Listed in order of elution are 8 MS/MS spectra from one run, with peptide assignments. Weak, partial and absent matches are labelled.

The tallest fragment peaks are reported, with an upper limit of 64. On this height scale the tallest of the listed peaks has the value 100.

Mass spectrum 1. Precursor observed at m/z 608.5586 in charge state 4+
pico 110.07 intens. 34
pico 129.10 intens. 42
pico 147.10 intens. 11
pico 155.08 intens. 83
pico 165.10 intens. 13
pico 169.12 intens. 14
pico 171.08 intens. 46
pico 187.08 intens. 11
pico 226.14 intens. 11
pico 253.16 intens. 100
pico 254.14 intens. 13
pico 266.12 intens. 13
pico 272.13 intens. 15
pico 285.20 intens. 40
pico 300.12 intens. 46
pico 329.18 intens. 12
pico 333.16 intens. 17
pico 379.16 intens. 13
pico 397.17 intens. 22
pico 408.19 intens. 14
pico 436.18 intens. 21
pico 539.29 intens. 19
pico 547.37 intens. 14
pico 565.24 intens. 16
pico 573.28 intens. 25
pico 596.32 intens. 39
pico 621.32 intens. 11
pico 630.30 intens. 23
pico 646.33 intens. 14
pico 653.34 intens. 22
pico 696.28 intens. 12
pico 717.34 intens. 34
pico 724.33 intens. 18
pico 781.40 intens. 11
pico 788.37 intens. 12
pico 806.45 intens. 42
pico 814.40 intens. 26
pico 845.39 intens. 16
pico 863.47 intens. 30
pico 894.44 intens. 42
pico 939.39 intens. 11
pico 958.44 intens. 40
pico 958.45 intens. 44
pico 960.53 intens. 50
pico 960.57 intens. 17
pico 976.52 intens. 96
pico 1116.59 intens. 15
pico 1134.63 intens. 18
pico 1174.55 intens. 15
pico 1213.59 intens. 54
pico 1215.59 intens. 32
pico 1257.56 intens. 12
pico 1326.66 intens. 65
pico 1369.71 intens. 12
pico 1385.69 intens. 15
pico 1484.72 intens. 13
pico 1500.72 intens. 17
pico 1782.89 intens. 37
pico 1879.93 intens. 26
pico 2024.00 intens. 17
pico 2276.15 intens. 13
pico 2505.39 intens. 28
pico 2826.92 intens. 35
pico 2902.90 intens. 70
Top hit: GPVGPSGPP[+15.9949]GKDGASGHPGPIGPP[+15.9949]GPR
Reliability: 45%
Other contenders: GPVGPSGPPGKDGASGHP[+15.9949]GPIGPP[+15.9949]GPR (confidence 10%)
Labelled peaks (best match): imm. H 110.07; b2 155.08; y3++ 165.10; y5 539.29; y6 596.32; y13++ 621.32; b15-H2O++ 630.30; y21+++ 646.33; y8 806.45; y9 863.47; y10 960.53; y15 1369.71; y16 1484.72; y19 1782.89; y20 1879.93; y22 2024.00

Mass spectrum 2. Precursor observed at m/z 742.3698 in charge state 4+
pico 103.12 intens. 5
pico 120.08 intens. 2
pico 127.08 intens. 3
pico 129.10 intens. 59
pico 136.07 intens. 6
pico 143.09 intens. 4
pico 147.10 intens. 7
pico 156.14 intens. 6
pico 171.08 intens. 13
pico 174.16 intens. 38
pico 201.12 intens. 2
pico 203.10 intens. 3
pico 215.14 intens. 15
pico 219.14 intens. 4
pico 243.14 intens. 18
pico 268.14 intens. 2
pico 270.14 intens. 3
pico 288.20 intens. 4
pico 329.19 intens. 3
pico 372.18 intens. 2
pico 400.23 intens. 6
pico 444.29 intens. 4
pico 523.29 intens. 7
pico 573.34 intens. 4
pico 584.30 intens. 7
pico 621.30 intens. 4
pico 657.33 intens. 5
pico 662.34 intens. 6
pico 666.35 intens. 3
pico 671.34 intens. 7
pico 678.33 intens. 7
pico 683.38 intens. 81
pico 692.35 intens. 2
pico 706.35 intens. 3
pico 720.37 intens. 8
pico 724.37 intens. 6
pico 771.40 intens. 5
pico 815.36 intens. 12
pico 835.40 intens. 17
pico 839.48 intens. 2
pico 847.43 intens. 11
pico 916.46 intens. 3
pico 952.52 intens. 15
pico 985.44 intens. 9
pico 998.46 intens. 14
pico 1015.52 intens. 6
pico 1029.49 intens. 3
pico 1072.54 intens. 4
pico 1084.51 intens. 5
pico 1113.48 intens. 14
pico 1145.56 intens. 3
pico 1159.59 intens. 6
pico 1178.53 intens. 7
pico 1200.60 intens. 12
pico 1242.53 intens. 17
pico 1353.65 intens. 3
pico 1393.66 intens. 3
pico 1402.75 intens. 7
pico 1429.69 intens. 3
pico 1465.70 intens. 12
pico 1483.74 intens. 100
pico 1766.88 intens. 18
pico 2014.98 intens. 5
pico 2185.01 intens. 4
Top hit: GPTGPIGPP[+15.9949]GPAGQP[+15.9949]GDKGESGAP[+15.9949]GVP[+15.9949]GIAGPR
Reliability: 35%
Labelled peaks: int(P[+15.9949]GV) 270.14; y3 329.19; y4 400.23; b6 523.29; y13++ 584.30; y7-NH3 666.35; y7 683.38; y9 839.48; b10 847.43; y10 952.52; b12 1015.52; b13 1072.54; b25-NH3++ 1084.51; y25++ 1145.56; b14 1200.60; b16-NH3 1353.65; prec++ 1483.74; y19 1766.88; b25 2185.01

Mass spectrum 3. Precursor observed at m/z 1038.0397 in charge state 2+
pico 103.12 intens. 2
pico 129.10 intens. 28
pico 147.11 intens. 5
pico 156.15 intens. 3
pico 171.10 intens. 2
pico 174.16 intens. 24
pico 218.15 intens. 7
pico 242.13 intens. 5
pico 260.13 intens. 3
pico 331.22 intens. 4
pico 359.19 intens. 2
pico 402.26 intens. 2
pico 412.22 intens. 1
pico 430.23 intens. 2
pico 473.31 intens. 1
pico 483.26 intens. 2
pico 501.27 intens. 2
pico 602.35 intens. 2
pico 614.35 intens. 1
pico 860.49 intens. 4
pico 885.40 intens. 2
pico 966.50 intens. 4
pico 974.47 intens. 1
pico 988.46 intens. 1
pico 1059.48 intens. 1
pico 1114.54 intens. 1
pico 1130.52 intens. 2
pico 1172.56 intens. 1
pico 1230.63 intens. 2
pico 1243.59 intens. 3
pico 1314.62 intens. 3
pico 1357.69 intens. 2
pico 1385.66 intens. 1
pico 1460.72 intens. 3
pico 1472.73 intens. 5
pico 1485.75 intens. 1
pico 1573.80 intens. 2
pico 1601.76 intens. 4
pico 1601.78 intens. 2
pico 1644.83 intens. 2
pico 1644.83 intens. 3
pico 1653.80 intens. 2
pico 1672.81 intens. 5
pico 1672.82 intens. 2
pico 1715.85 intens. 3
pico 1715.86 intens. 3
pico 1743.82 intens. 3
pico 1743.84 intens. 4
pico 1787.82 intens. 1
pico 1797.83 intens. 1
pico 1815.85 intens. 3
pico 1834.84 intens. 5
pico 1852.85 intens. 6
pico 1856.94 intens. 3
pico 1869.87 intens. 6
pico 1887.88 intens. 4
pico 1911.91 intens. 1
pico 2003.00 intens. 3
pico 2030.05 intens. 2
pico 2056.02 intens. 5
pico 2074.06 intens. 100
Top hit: TSAVAALTEVREEDEAALAK at M+1
Reliability: 99%
Order taken from the database: T1-A3, T8-E9, V10-E13
Labelled peaks: y1-H2O 129.10; y1 147.11; y2 218.15; b3 260.13; b4 359.19; b5-H2O 412.22; b5 430.23; y5 473.31; b6-H2O 483.26; b6 501.27; y6 602.35; b7 614.35; y10-NH3 1114.54; y11 1230.63; b13 1357.69; y13 1460.72; b14 1472.73; y14 1573.80; b15 1601.76; y15 1644.83; b16 1672.81; a17 1715.85; y16 1715.86; b17 1743.84; b18 1856.94; prec 2074.06

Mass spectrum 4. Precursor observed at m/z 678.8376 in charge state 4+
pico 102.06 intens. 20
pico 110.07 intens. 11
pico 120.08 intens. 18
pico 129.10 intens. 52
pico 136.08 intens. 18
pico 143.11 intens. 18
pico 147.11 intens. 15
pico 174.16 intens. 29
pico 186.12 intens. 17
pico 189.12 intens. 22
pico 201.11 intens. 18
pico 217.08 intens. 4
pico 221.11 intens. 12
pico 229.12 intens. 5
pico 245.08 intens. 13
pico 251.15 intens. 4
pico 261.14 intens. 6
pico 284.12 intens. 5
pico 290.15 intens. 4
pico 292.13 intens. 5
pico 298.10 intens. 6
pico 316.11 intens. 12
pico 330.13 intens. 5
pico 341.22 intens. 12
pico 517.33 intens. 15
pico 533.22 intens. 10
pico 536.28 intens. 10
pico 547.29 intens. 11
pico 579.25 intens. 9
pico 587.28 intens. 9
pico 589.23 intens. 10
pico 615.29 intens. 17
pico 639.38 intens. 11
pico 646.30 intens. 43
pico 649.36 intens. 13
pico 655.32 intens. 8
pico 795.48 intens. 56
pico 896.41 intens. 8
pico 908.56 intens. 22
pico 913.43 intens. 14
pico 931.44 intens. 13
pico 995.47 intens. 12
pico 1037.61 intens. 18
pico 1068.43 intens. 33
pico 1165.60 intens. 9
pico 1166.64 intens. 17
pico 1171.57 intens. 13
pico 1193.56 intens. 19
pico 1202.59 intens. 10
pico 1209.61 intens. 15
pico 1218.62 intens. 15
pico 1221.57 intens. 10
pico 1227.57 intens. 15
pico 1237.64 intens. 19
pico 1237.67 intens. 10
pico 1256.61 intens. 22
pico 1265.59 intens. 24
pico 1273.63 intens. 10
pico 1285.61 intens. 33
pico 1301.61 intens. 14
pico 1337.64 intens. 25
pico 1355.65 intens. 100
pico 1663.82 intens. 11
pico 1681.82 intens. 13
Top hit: TFM[+15.9949]HIPSTVEADEAEEIGVEHLLK at M+1
Reliability: 90%
Order taken from the database: T1-H4, P6-T8, E10-E13, G18-V19, E20-L23
Labelled peaks: imm. E 102.06; imm. H 110.07; imm. F 120.08; y1 147.11; int(EAD-H2O) 298.10; int(EAD) 316.11; int(EAE) 330.13; b4 533.22; y5 639.38; b5 646.30; y7 795.48; y8 908.56; b8-H2O 913.43; b8 931.44; y9 1037.61; y10 1166.64; y11 1237.67; y15-H2O 1663.82; y15 1681.82

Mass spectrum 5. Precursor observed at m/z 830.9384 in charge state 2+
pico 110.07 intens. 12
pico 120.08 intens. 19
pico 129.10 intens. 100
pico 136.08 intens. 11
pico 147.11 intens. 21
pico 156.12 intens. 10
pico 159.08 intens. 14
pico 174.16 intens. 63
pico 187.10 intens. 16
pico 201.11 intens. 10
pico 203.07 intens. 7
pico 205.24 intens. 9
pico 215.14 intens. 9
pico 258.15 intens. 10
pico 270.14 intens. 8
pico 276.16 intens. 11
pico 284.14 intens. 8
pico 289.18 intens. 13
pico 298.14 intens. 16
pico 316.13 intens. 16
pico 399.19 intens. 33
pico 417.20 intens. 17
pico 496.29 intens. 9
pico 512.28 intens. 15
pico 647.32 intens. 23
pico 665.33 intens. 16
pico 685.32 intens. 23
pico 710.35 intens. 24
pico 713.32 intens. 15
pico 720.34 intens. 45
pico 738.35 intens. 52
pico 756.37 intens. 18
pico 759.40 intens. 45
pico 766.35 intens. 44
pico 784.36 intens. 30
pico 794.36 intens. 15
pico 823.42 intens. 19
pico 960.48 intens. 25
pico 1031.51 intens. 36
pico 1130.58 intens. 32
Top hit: DSLTIVAHTFALDEK at M+1
Reliability: 99%
Order taken from the database: D1-S2, L3-T4, T9-D13
Labelled peaks: imm. H 110.07; imm. F 120.08; y1-H2O 129.10; y1 147.11; b2 203.07; y2-H2O 258.15; y2 276.16; b3-H2O 298.14; b4-H2O 399.19; b4 417.20; y7 823.42; y8 960.48; y9 1031.51; y10 1130.58

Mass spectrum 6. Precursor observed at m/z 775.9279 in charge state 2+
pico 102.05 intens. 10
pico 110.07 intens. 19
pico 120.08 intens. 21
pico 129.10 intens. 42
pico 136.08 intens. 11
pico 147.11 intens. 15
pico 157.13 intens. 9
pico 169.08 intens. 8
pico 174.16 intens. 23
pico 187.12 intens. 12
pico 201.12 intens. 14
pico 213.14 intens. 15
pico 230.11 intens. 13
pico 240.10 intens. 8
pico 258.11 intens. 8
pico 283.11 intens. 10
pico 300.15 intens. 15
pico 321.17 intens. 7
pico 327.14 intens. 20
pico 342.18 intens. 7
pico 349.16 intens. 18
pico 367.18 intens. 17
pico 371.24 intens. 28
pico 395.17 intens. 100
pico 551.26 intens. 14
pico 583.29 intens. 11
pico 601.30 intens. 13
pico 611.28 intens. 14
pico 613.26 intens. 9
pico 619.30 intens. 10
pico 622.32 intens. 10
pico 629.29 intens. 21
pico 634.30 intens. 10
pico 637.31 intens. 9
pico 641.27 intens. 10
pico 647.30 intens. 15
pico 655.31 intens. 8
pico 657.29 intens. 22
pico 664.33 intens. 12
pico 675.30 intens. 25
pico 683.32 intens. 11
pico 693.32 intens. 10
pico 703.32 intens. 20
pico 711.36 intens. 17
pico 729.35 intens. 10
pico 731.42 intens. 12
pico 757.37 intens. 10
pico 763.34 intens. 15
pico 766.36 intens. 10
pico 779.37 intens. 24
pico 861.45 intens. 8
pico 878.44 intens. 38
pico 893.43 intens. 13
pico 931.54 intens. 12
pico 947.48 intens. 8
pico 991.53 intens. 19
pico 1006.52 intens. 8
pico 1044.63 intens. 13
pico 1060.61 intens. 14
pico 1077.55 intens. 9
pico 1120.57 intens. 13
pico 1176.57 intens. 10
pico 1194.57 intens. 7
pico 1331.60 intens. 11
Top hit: no reliable match

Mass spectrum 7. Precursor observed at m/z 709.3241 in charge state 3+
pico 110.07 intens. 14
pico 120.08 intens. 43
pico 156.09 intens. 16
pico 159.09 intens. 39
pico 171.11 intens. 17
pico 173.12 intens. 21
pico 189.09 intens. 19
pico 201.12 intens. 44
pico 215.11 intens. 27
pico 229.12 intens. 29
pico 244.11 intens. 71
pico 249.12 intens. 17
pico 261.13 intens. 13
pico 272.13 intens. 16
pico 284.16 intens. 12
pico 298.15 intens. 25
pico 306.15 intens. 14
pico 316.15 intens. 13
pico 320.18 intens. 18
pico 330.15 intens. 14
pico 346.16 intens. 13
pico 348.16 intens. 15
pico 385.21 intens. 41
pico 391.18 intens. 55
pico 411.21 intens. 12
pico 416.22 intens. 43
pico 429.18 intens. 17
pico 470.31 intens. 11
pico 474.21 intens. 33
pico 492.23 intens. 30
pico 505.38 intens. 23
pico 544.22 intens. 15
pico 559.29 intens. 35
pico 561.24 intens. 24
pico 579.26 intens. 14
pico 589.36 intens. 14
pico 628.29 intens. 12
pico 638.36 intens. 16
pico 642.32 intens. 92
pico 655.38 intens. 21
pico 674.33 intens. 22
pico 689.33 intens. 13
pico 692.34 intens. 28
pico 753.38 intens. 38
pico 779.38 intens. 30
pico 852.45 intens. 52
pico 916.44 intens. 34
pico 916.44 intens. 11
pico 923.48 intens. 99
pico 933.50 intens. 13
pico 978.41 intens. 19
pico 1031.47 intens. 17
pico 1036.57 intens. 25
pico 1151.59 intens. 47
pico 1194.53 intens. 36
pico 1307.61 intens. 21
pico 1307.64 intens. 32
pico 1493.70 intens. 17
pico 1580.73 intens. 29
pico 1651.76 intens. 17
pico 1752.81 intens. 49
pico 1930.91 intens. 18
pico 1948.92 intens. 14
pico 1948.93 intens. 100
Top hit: DVVGYTEDAVVSSDFLGDTH
Reliability: 60%
Labelled peaks: imm. H 110.07; imm. F 120.08; y4 429.18; y6 689.33; y9 978.41; b10-H2O 1031.47

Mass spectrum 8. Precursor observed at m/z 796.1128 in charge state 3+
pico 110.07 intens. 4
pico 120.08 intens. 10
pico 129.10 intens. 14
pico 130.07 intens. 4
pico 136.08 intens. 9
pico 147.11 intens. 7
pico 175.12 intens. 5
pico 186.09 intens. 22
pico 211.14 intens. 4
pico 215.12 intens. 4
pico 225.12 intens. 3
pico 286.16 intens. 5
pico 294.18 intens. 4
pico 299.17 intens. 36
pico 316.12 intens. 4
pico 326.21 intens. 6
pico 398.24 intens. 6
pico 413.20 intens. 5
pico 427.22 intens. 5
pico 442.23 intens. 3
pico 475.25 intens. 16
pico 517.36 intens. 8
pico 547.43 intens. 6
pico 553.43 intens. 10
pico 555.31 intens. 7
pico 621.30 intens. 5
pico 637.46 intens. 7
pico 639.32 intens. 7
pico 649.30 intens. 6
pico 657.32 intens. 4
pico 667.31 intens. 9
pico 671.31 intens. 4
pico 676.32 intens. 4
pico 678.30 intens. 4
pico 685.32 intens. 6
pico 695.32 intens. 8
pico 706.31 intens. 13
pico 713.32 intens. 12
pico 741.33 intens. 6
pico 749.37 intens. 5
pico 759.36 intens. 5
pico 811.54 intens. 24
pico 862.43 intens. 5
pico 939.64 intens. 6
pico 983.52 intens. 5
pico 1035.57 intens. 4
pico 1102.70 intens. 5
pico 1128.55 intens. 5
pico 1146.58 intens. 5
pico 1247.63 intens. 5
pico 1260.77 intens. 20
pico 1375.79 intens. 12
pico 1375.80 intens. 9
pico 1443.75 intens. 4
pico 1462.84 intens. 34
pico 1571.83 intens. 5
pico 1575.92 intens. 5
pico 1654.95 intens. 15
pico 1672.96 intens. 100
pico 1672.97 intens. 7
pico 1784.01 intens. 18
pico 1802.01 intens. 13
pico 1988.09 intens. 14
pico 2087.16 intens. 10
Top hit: NAIVWEPLSN[+0.9840]GTYKPTLVLLR at M+1
Reliability: 90%
Order taken from the database: N1-A2, G11-T12, P15-L20
Labelled peaks: imm. Y 136.08; y1 175.12; b2 186.09; int(VW) 286.16; b3 299.17; b4 398.24; int(EPLS) 427.22; y7 811.54; y8 939.64; y18-NH3++ 1035.57; y9 1102.70; y11 1260.77; y12 1375.80; y13 1462.84; y14 1575.92; y15-H2O 1654.95; y15 1672.96; y16-H2O 1784.01; y16 1802.01; y17 1988.09; y18 2087.16

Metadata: Cleavage enzyme: trypsin.